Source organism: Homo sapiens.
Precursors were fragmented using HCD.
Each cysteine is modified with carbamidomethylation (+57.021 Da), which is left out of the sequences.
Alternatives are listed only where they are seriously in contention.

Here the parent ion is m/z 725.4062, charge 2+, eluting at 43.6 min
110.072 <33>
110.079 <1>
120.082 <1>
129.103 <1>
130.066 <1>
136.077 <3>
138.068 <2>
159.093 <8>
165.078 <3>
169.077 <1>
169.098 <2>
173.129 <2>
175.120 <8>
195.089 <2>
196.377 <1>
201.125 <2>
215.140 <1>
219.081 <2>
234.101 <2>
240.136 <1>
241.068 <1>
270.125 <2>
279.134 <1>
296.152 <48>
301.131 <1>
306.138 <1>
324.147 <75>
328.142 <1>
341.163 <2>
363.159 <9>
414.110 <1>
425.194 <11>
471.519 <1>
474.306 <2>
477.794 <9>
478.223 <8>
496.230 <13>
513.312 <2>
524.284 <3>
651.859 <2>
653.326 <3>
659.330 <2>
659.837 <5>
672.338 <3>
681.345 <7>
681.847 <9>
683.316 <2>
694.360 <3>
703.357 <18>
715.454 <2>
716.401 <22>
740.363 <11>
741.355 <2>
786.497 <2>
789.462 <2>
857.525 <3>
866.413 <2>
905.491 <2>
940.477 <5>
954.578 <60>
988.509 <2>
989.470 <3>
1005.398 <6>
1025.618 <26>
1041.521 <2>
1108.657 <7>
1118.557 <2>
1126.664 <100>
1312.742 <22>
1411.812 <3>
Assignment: HWTAPAALQVTVR
Estimated confidence: 99%
Precursor mass error: +6.2 ppm
Share of listed intensity explained: 76%
Bonds covered: 8 of 12
Protein: Pyruvate dehydrogenase E1 component subunit beta, mitochondrial (PDHB, P11177)
Location: 24-36
Organism: Homo sapiens
Measured neutral mass: 1448.798 Da
Order not shown by the fragments: L8-Q9, V10-V12
Fragment ions:
175.120,y1 +R
474.306,y4 +VTV
715.454,y6 +LQ
857.525,y8 +AA
954.578,y9 +P
477.794,y9 2+
1025.618,y10 +A
513.312,y10 2+
1126.664,y11 +T
1312.742,y12 +W
324.147,b2 +HW
425.194,b3 +T
496.230,b4 +A
1108.657,y11-H2O
306.138,b2-H2O
478.223,b4-H2O
296.152,a2
716.401,parent-H2O 2+
169.098,internal-AP
173.129,internal-VT-CO
201.125,internal-VT
240.136,internal-APA
110.072,imm H
159.093,imm W